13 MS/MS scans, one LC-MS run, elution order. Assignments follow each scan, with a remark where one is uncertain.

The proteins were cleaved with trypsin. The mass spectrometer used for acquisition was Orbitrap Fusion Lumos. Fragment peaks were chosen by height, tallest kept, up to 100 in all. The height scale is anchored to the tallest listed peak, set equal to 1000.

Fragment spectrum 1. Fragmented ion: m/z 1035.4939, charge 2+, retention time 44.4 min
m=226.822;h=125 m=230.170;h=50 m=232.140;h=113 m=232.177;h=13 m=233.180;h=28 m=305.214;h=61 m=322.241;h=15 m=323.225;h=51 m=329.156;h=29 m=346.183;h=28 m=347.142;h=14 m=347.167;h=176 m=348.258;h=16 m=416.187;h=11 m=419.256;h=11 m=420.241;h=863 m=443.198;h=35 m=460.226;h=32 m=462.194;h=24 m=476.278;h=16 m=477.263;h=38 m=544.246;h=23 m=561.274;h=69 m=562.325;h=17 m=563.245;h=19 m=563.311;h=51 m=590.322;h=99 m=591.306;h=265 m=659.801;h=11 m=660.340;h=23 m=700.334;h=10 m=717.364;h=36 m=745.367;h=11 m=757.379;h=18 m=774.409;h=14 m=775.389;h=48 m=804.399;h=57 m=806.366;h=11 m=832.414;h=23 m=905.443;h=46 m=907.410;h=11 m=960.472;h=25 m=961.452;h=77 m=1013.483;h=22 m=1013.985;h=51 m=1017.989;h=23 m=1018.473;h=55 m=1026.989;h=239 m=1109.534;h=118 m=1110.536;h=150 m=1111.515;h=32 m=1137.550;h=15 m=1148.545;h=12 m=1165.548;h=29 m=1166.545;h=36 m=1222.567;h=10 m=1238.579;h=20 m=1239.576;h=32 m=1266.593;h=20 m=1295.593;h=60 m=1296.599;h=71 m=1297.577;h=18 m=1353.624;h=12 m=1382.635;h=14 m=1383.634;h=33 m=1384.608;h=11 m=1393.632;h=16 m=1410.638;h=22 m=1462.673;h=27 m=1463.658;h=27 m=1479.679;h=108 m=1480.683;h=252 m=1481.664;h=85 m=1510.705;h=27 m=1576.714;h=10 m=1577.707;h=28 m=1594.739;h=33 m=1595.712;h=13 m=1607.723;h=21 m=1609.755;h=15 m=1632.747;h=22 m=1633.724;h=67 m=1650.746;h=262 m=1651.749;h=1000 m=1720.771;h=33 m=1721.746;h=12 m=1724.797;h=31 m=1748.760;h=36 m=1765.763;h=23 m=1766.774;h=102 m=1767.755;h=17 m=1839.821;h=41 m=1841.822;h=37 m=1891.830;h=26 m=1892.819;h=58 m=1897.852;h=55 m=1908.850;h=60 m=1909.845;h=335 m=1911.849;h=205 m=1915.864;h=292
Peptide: (+304.21)-N(+0.98)GNPSGEGFTSGVTNNGR (prob. 99%)
Mods: a TMTpro tag on the N-terminus and deamidation on N1; Error: -0.1 ppm
What each peak is:
mz,ion
420.24,b1+
591.31,b3+
1650.75,y17+
1026.99,prec-NH3++
1110.54,y11+ 13C
1109.53,y11+
232.14,y2+
1479.68,y15+
961.45,b7+
1296.60,y13+ 13C
561.27,y5+
1633.72,y17-NH3+
305.21,whole tag
1295.59,y13+
804.40,y8+
1018.47,b8+
563.31,a3+
775.39,b5+
905.44,y9+
477.26,b2+
1166.55,b9+ 13C
717.36,y7+
443.20,y4-NH3+
460.23,y4+
1724.80,b15+
329.16,y3-NH3+
1165.55,b9+
346.18,y3+
832.41,b6+
660.34,y6+
544.25,y5-NH3+
1410.64,b12+
1632.75,y17-H2O+
1266.59,b10+
1238.58,y12+
757.38,b5-H2O+
1393.63,b12-NH3+
1137.55,a9+
1382.64,y14+
1353.62,b11+
700.33,y7-NH3+
1576.71,y16-NH3+

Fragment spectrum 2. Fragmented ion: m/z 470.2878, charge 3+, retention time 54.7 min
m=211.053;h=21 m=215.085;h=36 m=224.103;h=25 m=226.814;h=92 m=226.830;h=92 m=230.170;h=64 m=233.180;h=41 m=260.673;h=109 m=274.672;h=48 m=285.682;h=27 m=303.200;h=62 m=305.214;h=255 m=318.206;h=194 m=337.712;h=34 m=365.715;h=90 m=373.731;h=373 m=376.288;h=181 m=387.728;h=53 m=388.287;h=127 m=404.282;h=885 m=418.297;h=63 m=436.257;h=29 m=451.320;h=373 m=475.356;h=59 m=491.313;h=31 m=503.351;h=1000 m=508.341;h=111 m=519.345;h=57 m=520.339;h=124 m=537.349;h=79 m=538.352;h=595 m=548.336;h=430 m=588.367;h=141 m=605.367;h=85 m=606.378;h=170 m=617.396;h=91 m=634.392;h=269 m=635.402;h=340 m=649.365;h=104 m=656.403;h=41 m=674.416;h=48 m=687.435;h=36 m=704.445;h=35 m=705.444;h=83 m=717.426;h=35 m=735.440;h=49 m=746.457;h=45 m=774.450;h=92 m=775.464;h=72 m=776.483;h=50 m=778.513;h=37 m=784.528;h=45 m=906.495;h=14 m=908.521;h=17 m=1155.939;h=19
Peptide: unknown

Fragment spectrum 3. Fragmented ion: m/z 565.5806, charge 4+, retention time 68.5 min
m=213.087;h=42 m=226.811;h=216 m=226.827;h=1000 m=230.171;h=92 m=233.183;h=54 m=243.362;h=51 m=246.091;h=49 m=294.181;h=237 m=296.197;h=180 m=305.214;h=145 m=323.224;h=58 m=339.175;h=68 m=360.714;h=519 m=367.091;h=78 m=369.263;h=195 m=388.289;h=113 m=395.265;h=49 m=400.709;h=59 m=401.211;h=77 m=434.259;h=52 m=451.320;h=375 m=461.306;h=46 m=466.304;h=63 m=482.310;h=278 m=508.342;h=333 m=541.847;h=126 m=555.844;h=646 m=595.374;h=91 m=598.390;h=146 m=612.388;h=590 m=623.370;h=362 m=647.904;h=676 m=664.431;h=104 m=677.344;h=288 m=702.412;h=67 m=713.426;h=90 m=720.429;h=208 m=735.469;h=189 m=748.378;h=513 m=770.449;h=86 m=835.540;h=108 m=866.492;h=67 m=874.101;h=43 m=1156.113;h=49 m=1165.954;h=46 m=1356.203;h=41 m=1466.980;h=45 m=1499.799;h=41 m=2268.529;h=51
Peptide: (+304.21)-K(+304.21)PEFLAMNPN(+0.98)GK(+304.21) (prob. 90%)
Mods: a TMTpro tag on the N-terminus, a TMTpro tag on K1, deamidation on N10 and a TMTpro tag on K12; Error: +0.8 ppm
What each peak is:
mz,ion
647.90,b6++
555.84,b4++
612.39,b5++
360.71,y4++
451.32,y1+
623.37,y3+
508.34,y2+
482.31,b3++
720.43,y4+
369.26,b1++
305.21,whole tag
713.43,b7++
770.45,b8++
702.41,y4-H2O+
246.09,int MN
213.09,int PN(+0.98)

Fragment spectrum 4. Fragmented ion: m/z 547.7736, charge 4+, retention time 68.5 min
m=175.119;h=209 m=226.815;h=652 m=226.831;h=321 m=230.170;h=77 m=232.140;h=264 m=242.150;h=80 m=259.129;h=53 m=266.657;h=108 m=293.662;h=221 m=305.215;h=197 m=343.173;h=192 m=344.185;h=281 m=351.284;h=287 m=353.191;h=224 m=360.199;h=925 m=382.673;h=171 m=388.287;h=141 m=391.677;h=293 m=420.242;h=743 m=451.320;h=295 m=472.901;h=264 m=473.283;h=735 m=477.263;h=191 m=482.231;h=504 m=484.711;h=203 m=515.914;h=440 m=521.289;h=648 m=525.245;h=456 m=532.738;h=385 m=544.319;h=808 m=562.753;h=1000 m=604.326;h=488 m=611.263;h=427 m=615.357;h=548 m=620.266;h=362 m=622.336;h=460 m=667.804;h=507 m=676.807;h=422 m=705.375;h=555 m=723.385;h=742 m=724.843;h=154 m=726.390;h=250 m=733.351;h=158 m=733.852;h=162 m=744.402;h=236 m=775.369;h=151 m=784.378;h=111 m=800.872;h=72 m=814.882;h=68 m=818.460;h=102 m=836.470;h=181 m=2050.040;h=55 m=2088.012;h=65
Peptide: (+304.21)-DTTTIIDGVGEEAAIQGR + a calcium ion in place of two protons (+37.947 Da) (site open) (prob. 90%)
What each peak is:
mz,ion
562.75,y11++
360.20,y3+
544.32,y5+
420.24,b1+
723.39,b4+
473.28,y4+
521.29,b2+
705.38,b4-H2O+
615.36,y6+
667.80,y13-H2O++
604.33,b3-H2O+
622.34,b3+
611.26,y12-H2O++
676.81,y13++
620.27,y12++
391.68,y7++
232.14,y2+
175.12,y1+
484.71,y9++
305.22,whole tag
343.17,y3-NH3+
836.47,b5+
382.67,y7-H2O++
733.85,y14++ 13C
733.35,y14++
724.84,y14-NH3++
775.37,y15-NH3++
818.46,b5-H2O+
242.15,int IQ

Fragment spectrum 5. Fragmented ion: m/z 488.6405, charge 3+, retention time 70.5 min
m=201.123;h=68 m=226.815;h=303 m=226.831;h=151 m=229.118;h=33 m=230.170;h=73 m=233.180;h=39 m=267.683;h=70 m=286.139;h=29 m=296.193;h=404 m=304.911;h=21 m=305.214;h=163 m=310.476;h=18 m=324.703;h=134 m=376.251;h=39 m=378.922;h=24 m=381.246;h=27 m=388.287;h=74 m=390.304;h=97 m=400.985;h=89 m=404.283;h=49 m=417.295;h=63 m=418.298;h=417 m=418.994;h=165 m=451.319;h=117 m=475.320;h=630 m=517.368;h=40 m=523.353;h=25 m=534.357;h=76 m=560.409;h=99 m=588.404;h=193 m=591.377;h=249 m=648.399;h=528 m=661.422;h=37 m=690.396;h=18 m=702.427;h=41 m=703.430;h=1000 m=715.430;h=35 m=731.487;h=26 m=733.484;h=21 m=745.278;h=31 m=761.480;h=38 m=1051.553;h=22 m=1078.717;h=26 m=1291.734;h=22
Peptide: (+304.21)-IGIDLGGT(-18.01)K(+304.21) (prob. 85%)
Mods: a TMTpro tag on the N-terminus, dehydration on T8 and a TMTpro tag on K9; Error: -0.5 ppm; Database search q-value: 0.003
What each peak is:
mz,ion
703.43,b4+
475.32,b2+
648.40,y4+
418.30,b1+
296.19,y3++
591.38,y3+
588.40,b3+
305.21,whole tag
324.70,y4++
451.32,y1+
560.41,a3+
390.30,a1+
534.36,y2+
267.68,y2++
201.12,int ID-CO
761.48,y5+
229.12,int ID
286.14,int GID
381.25,y5++

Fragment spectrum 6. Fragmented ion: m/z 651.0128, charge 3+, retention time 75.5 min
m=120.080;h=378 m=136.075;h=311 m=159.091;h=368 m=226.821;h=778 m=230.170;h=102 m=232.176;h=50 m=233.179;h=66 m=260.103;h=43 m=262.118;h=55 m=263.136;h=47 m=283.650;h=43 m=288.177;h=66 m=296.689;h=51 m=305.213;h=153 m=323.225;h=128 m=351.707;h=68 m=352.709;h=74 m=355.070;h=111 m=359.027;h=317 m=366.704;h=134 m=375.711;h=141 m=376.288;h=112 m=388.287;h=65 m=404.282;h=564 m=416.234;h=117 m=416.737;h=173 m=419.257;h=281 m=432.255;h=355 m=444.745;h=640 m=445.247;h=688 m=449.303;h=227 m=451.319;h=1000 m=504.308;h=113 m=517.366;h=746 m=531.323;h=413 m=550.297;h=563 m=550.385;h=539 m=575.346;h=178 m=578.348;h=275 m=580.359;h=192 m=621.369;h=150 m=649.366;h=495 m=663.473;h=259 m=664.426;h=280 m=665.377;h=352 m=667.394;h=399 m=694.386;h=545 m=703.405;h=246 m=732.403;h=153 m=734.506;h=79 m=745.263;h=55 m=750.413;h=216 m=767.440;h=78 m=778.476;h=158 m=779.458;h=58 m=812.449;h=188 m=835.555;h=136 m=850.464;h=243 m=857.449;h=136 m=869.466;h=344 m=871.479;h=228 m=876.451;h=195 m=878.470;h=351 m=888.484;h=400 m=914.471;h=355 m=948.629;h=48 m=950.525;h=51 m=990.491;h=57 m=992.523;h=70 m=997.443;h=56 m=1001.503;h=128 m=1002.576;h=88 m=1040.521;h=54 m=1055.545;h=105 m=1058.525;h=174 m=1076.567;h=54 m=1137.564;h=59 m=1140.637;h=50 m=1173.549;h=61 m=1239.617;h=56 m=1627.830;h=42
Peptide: (+304.21)-VLFNN(+0.98)GSGYYVGTVR (prob. 90%)
Mods: a TMTpro tag on the N-terminus and deamidation on N5; Error: -0.3 ppm
What each peak is:
mz,ion
517.37,b2+
404.28,b1+
694.39,y6+
531.32,y5+
120.08,immonium F
914.47,y8+
432.26,y4+
136.08,immonium Y
1058.53,y10+
778.48,b4+
305.21,whole tag
857.45,y7+
1001.50,y9+
376.29,a1+
1173.55,y11+
1076.57,b8-H2O+
1040.52,y10-H2O+
950.53,b6+

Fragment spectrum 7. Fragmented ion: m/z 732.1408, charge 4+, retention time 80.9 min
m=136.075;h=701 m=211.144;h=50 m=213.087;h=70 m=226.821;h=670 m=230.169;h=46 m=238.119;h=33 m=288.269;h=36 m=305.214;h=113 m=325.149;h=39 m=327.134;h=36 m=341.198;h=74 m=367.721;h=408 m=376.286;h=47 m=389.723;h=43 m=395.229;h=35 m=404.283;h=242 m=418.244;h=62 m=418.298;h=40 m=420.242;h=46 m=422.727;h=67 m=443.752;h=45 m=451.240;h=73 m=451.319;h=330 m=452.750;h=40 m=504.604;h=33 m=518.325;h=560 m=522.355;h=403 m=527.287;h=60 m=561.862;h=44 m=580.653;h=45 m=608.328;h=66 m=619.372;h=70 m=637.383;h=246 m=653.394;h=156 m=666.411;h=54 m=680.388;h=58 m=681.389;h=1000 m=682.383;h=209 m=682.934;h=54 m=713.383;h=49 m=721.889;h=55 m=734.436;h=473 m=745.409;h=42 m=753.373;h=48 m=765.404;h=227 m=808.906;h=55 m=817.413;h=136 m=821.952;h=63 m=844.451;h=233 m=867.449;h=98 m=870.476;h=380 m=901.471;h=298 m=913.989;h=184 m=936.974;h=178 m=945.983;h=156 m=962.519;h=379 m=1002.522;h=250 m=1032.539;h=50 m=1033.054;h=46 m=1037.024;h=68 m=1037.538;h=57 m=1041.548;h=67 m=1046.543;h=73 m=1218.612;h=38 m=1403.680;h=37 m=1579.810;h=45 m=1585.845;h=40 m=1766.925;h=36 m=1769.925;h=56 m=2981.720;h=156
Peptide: none found

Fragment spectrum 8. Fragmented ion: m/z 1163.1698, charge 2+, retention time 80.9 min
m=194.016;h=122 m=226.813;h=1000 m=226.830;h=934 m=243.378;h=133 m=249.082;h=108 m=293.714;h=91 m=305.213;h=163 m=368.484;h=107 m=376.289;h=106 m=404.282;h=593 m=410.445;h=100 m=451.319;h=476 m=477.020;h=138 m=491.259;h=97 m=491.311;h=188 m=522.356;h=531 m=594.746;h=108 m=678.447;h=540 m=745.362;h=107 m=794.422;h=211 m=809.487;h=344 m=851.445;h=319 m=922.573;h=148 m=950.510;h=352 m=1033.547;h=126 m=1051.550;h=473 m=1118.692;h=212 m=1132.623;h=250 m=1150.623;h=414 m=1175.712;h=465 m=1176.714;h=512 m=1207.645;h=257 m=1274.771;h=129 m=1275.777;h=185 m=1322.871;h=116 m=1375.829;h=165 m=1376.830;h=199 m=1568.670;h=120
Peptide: (+304.21)-VSSSEGVTVGPVLMGVAK(+304.21) (prob. 99%)
Mods: a TMTpro tag on the N-terminus and a TMTpro tag on K18; Error: -0.9 ppm; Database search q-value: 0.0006
What each peak is:
mz,ion
404.28,b1+
678.45,y4+
522.36,y2+
1176.71,y9+ 13C
451.32,y1+
1051.55,b8+
1175.71,y9+
1150.62,b9+
950.51,b7+
809.49,y5+
851.45,b6+
1207.65,b10+
1132.62,b9-H2O+
1118.69,y8+
794.42,b5+
1376.83,y11+ 13C
491.31,b2+
1275.78,y10+ 13C
1375.83,y11+
305.21,whole tag
922.57,y6+
1274.77,y10+
1033.55,b8-H2O+
376.29,a1+

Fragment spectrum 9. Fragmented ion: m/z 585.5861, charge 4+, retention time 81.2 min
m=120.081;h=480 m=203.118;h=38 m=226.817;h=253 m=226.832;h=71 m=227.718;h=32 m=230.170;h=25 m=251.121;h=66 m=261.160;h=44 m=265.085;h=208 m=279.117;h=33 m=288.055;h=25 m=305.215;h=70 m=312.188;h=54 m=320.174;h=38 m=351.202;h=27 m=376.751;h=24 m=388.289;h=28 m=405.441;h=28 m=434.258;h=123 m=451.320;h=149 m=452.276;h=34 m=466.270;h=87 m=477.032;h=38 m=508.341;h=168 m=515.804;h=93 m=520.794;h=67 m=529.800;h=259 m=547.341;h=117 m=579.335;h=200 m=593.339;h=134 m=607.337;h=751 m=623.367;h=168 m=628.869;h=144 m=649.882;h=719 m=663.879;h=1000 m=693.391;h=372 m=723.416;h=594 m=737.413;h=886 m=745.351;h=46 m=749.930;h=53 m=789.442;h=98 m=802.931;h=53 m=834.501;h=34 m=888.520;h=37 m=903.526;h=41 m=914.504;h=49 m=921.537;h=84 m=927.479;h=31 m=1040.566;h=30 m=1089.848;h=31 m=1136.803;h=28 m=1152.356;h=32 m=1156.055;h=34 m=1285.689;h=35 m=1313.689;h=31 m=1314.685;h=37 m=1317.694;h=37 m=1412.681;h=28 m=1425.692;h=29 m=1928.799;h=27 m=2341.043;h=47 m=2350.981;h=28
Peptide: (+304.21)-VLYPGSHVVEIFAN(+0.98)GK(+304.21) (prob. 90%)
Mods: a TMTpro tag on the N-terminus, deamidation on N14 and a TMTpro tag on K16; Error: -1.2 ppm
What each peak is:
mz,ion
120.08,immonium F
693.39,b10++
529.80,b7++
579.34,b8++
508.34,y2+
623.37,y3+
451.32,y1+
628.87,b9++
921.54,b6+
305.22,whole tag
520.79,b7-H2O++
312.19,y3++
749.93,b11++
903.53,b6-H2O+
834.50,b5+

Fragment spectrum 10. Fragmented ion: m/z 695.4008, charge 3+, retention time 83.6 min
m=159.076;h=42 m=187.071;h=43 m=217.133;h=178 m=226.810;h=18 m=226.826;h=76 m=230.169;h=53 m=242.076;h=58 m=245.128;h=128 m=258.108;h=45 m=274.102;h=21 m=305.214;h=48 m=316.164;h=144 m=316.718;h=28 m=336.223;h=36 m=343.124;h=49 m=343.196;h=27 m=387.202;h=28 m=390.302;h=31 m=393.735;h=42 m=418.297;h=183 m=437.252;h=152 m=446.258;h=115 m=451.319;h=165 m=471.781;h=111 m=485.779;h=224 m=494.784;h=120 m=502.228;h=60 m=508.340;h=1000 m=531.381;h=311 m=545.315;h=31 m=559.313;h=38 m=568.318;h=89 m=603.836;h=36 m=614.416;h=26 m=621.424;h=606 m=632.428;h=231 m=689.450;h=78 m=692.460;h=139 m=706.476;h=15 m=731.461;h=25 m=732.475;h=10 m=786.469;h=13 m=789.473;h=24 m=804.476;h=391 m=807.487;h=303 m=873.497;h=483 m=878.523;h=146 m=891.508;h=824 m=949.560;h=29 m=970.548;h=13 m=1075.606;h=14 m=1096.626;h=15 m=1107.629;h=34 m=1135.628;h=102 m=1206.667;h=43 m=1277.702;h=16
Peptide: (+304.21)-LLTGDSPFAAN(+0.98)ALGK(+304.21) (prob. 99%)
Mods: a TMTpro tag on the N-terminus, deamidation on N11 and a TMTpro tag on K15; Error: -0.2 ppm; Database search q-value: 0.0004
What each peak is:
mz,ion
508.34,y2+
891.51,b6+
621.42,y3+
873.50,b6-H2O+
804.48,b5+
531.38,b2+
807.49,y5+
632.43,b3+
418.30,b1+
217.13,int PF-CO
451.32,y1+
878.52,y6+
316.16,int PFA
692.46,y4+
245.13,int PF
1135.63,b8+
689.45,b4+
502.23,int PFAAN(+0.98)
305.21,whole tag
258.11,int AAN(+0.98)
187.07,int AN(+0.98)
1206.67,b9+
159.08,int TG
1107.63,a8+
390.30,a1+
949.56,y7+
387.20,int PFAA
614.42,b3-H2O+
274.10,int TGD
1277.70,b10+
1096.63,y8+
786.47,b5-H2O+
970.55,b7-H2O+

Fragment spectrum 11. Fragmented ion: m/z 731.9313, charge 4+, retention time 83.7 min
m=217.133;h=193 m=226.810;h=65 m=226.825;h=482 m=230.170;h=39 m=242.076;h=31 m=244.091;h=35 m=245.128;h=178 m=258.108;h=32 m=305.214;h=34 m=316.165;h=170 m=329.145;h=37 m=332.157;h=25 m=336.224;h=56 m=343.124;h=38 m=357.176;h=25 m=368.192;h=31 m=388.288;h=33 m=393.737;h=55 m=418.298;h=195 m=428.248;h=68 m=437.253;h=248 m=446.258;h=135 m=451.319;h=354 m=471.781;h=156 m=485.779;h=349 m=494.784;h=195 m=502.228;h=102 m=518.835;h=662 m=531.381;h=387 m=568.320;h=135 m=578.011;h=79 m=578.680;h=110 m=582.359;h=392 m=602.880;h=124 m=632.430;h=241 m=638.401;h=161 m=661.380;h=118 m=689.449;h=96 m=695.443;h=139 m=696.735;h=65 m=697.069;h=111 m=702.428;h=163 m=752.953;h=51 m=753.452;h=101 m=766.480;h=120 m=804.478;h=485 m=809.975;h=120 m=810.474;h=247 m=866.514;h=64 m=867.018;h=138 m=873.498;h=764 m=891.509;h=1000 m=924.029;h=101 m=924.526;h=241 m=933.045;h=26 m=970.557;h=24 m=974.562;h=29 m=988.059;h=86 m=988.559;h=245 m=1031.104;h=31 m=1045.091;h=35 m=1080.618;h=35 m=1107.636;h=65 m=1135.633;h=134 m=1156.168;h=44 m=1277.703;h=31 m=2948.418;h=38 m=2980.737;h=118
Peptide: (+304.21)-ADLK(+304.21)PAAQTNIN(+0.98)QLAAIMK(+304.21) (prob. 85%); (+304.21)-ADLK(+304.21)PAAQTN(+0.98)INQLAAIMK(+304.21) (prob. 5%)
The peaks do not settle the modification site.
Mods: a TMTpro tag on the N-terminus, a TMTpro tag on K4, deamidation on N12 and a TMTpro tag on K19; Error: -0.9 ppm
What each peak is (top candidate):
mz,ion
518.84,b4++
582.36,y2+
451.32,y1+
702.43,b8++
638.40,b7++
695.44,y3+
602.88,b6++
766.48,y4+
809.98,b10++
924.03,b12++
988.06,b13++
866.51,b11++
752.95,b9++
305.21,whole tag
368.19,int PAAQ
357.18,int IN(+0.98)Q

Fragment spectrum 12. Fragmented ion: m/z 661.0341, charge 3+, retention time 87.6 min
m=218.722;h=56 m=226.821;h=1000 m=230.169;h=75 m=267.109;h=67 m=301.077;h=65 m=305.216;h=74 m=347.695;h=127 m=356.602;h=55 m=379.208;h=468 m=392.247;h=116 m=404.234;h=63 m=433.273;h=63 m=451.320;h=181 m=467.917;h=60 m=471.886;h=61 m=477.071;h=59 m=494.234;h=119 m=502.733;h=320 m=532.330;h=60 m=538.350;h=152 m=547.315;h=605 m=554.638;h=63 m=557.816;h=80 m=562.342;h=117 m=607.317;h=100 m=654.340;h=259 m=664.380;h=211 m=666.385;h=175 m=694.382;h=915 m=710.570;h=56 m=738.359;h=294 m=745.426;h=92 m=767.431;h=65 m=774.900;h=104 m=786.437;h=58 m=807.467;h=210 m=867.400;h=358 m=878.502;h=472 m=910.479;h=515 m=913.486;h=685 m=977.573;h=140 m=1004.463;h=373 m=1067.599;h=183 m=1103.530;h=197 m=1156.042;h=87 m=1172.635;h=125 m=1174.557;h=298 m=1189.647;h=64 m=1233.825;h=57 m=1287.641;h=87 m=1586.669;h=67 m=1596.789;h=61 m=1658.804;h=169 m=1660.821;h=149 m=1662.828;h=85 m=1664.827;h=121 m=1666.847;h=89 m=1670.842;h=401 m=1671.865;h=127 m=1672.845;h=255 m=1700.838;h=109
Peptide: (+304.21)-SFDLFPALPESK(+304.21) and a sodium ion in place of a proton (+21.982 Da), position not fixed by the fragments (prob. 40%)
What each peak is:
mz,ion
654.34,b3+
664.38,y9++
1067.60,y7+
451.32,y1+
538.35,y2+
392.25,b1+
305.22,whole tag
767.43,b4+
786.44,y4+

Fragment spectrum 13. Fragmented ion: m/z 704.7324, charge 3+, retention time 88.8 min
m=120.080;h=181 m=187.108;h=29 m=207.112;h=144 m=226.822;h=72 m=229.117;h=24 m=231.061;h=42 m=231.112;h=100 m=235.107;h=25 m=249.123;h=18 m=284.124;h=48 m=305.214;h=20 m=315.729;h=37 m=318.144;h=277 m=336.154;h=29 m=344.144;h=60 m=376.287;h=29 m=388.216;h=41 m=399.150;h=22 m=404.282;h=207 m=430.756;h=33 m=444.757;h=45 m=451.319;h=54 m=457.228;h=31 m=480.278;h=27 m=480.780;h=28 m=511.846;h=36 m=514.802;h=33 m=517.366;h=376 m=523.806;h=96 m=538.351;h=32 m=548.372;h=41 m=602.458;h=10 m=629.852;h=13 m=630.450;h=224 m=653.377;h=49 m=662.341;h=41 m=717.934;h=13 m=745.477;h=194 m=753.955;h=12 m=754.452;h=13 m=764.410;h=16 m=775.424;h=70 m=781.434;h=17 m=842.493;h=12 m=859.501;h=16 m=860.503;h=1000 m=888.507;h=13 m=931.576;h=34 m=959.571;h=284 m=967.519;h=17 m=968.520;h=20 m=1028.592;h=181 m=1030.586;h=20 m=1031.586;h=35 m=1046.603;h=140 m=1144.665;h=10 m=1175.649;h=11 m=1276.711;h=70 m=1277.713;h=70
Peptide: (+304.21)-QDNLLAAIWQDSK(+304.21) picked at isotope +2 (prob. 90%)
Mods: a TMTpro tag on the N-terminus and a TMTpro tag on K13
What each peak is:
mz,ion
775.42,b4+
451.32,y1+
653.38,y3+
662.34,b3+
1031.59,b7+ 13C
538.35,y2+
305.21,whole tag
1030.59,b7+
968.52,y5+ 13C
781.43,y4+
967.52,y5+
764.41,y4-NH3+
888.51,b5+